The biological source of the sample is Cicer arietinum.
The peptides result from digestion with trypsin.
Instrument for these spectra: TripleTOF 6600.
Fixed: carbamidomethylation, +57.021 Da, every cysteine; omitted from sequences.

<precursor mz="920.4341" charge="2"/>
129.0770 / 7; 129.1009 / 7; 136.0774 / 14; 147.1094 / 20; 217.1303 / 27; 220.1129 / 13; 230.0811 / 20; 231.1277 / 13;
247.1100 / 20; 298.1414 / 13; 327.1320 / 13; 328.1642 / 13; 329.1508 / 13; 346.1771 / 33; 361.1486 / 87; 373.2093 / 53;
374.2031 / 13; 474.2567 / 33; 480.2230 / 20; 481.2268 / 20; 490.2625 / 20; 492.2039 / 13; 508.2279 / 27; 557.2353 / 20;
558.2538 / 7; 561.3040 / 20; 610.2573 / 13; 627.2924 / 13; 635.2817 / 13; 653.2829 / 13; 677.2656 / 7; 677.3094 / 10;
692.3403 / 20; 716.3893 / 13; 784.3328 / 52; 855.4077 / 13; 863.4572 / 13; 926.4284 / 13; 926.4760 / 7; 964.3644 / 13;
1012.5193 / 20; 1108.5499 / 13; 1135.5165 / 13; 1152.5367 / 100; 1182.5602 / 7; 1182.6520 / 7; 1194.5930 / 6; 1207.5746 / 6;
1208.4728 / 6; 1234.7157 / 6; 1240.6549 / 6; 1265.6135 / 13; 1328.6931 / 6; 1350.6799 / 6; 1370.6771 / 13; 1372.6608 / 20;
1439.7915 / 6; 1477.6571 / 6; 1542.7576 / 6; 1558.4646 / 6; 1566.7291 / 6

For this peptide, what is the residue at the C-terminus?
It is lysine (K).

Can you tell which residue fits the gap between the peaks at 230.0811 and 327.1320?
The two peaks differ by 97.0509; this matches proline (P), residue mass 97.0528.

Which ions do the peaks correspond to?
y_4 (490.26) | y_5 +A (561.30) | y_6 +M (692.34) | y_7 +Y (855.41) | y_8 +A (926.43) | y_10 +PE (1152.54) | y_11 +L (1265.61) | b_2 +DN (230.08) | b_3 +P (327.13) | y_1-H2O (129.10) | y_10-NH3 (1135.52) | b_5-H2O (557.24) | int. PEA (298.14) | int. PFT-H2O (328.16) | int. PFT (346.18) | Imm-Y (136.08)

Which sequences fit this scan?
DNPFTLPEAYMASQQK (confident, 99%)

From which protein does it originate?
TBCC domain-containing protein 1 (LOC101501033, A0A1S2XT36), residues 488 to 503.